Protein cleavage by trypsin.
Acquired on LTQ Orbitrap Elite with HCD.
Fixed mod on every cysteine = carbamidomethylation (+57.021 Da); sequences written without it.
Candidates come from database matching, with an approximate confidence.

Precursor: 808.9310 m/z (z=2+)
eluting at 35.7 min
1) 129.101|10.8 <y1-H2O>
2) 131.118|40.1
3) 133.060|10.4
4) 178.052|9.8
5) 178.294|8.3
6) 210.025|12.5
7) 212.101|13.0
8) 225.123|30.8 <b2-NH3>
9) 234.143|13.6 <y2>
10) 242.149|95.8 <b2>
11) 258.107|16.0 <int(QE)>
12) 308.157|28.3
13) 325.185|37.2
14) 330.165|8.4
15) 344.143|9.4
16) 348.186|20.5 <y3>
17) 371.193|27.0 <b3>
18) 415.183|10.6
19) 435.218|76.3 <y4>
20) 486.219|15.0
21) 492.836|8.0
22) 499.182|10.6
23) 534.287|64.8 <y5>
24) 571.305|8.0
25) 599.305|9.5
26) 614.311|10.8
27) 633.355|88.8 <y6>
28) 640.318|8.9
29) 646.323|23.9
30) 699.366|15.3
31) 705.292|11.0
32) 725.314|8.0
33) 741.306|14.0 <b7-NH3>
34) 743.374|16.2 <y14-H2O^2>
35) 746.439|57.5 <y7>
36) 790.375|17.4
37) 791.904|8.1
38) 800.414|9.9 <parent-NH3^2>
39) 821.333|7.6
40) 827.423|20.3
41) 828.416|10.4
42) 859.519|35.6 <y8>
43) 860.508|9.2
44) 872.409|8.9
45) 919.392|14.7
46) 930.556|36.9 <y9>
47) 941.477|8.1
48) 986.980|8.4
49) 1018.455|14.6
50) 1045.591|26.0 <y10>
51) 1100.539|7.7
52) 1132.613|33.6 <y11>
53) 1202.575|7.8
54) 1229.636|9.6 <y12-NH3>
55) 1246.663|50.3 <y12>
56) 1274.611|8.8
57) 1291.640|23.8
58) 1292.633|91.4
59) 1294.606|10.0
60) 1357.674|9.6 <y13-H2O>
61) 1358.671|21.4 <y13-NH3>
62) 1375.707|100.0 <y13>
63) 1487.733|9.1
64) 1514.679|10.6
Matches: {"LQENSDALIVVSNSK": "90%"}
Mods: none | Chemical formula: C68H117N19O26 | Intensity explained: 58% | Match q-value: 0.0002 | Measured neutral mass: 1615.847 Da